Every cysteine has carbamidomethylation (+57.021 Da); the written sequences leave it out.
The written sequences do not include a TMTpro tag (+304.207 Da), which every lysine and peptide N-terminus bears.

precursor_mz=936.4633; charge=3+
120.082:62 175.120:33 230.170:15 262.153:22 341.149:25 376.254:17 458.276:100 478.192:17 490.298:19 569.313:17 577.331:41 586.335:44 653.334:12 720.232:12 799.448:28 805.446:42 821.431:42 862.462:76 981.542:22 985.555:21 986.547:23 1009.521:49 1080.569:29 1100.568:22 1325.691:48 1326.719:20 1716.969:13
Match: ANSLDGFAQNCPQDSVNVQPVSR
Estimated confidence: 99%
Chemical formula: C111[13C]7H188N34[15N]2O41S; Theoretical neutral mass: 2806.3629 Da; Error: +1.8 ppm; Share of listed intensity explained: 74%; Cleavages seen: 14 of 22; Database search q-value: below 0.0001; Organism: Mus musculus
Marked peaks: 120.082 is immonium F | 175.120 is y1 | 262.153 is y2 | 341.149 is internal-PQD | 376.254 is b1 | 458.276 is y4 | 490.298 is b2 | 569.313 is y5-NH3 | 577.331 is b3 | 586.335 is y5 | 799.448 is y7 | 805.446 is b5 | 862.462 is b6 | 985.555 is y9 | 1080.569 is b8 | 1100.568 is y10 | 1325.691 is y12

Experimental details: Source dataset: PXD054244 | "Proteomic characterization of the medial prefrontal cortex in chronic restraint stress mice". The sample material stems from Mus musculus. The sample: material: medial prefrontal cortex. Enzyme used for proteolysis: trypsin. The mass spectrometer used for acquisition was Orbitrap Fusion Lumos.